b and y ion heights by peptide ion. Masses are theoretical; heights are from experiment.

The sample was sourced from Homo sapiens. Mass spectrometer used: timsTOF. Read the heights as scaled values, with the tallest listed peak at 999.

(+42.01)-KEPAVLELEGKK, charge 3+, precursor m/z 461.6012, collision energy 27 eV
468.245 / 999 (b4)
461.272 / 911 (y4)
574.356 / 853 (y5)
816.483 / 815 (y7)
408.745 / 581 (y7(2+))
397.208 / 439 (b3)
703.398 / 435 (y6)
542.324 / 405 (y10(2+))
300.155 / 385 (b2)
332.229 / 376 (y3)
567.314 / 360 (b5)
809.440 / 355 (b7)
915.551 / 318 (y8)
405.224 / 272 (b7(2+))
986.588 / 209 (y9)
680.398 / 155 (b6)

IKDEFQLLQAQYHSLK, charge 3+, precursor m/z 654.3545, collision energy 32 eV
494.279 / 999 (b8(2+))
647.351 / 739 (y5)
1200.674 / 663 (y10)
987.551 / 646 (b8)
486.256 / 638 (b4)
860.439 / 596 (y14(2+))
974.505 / 579 (y8)
761.383 / 520 (b6)
846.447 / 487 (y7)
775.410 / 453 (y6)
1328.732 / 378 (y11)
851.433 / 344 (b14(2+))
874.467 / 327 (b7)
1087.589 / 285 (y9)

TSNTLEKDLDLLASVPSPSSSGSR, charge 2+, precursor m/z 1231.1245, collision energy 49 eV
1231.628 / 999 (y13)
889.426 / 413 (b8)
1230.621 / 306 (b11)
1047.506 / 190 (y11)
861.406 / 155 (y9)
1117.537 / 121 (b10)

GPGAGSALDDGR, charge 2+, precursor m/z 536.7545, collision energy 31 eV
790.369 / 999 (y8)
918.428 / 657 (y10)
498.231 / 623 (b7)
340.162 / 593 (b5)
646.315 / 462 (y6)
232.140 / 447 (y2)
283.140 / 409 (b4)
575.278 / 368 (y5)
861.406 / 360 (y9)
347.167 / 297 (y3)
733.348 / 285 (y7)
212.103 / 225 (b3)
841.369 / 225 (b10)
462.194 / 207 (y4)
427.194 / 203 (b6)
611.315 / 105 (b8)

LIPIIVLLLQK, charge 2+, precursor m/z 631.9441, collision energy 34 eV
1036.713 / 999 (y9)
713.492 / 775 (y6)
649.465 / 754 (b6)
550.396 / 724 (b5)
939.660 / 724 (y8)
826.576 / 622 (y7)
437.312 / 601 (b4)
388.255 / 377 (y3)
614.424 / 357 (y5)

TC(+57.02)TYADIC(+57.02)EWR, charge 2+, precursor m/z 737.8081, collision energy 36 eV
363.133 / 999 (b3)
1213.531 / 978 (y9)
262.086 / 676 (b2)
949.420 / 577 (y7)
490.241 / 556 (y3)
597.234 / 514 (b5)
650.271 / 500 (y4)
825.345 / 436 (b7)
878.383 / 380 (y6)
763.356 / 373 (y5)
1112.483 / 267 (y8)

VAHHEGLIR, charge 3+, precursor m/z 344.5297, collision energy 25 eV
724.410 / 999 (y6)
458.309 / 899 (y4)
466.757 / 328 (y8(2+))
587.351 / 323 (y5)
431.238 / 306 (y7(2+))
362.709 / 301 (y6(2+))
288.203 / 268 (y2)
308.172 / 257 (b3)
574.273 / 166 (b5)
445.231 / 160 (b4)
861.469 / 146 (y7)
401.287 / 144 (y3)